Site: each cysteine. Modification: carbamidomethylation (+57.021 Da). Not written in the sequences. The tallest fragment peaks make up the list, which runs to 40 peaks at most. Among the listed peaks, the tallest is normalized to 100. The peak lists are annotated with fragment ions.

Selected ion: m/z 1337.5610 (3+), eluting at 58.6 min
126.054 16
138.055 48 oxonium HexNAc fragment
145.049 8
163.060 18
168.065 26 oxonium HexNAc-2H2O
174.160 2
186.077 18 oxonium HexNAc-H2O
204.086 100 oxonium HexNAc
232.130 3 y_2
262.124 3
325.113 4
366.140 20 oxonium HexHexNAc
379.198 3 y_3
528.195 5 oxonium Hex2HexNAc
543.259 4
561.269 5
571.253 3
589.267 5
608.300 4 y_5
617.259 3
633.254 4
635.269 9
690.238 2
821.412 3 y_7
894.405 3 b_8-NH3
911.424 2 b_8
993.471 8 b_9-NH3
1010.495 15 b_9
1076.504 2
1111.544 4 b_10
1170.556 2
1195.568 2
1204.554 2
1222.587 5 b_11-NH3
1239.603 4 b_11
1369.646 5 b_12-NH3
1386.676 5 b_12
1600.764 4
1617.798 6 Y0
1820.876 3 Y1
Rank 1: AYTINSFNVTQFNV carrying about 2393 Da of N-glycan of unsettled composition - 0.90
Neutral mass: 4009.661 Da

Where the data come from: Protease used: trypsin.